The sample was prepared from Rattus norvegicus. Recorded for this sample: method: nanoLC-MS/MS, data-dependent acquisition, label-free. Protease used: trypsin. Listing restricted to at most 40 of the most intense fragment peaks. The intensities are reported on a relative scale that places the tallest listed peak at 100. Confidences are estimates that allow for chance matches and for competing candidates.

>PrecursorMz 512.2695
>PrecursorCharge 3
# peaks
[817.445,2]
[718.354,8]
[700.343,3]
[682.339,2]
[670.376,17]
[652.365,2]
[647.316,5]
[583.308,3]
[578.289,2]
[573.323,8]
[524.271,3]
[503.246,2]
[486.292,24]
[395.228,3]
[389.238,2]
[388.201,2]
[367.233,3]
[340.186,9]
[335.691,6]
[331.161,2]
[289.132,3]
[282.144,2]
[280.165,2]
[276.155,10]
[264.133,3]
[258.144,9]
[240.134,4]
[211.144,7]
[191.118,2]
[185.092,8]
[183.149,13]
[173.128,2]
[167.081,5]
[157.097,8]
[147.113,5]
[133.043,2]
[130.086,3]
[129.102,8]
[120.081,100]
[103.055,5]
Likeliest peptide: C(cam)KVTSAAFPSPIEK (prob. 99%)
Chemical formula: C68H111N17O21S | Calculated mass: 1533.7861 Da | Precursor error: +0.4 ppm | Explained intensity: 91% | Bonds covered: 10 of 13 | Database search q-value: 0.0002 | Precursor neutral mass: 1533.787 Da | Order not fixed by the main ion series: C1-K2, T4-A6
Marked peaks: imm. F = 120.081, y4 = 486.292, y6 = 670.376, PI-28 internal = 183.149, y2 = 276.155, y2-18 = 258.144, PIE internal = 340.186, y1-18 = 129.102, b7 = 718.354, PS-28 internal = 157.097, PS internal = 185.092, y5 = 573.323, PI internal = 211.144, y6^2+ = 335.691, PS-18 internal = 167.081, b6 = 647.316, y1 = 147.113, PSP-18 internal = 264.133, y1-17 = 130.086, b2 = 289.132, PSPI internal = 395.228, b7-18 = 700.343, PSPIE internal = 524.271, a1 = 133.043, y3 = 389.238, b3 = 388.201, y6-18 = 652.365, PSP internal = 282.144, y7 = 817.445, TSAA internal = 331.161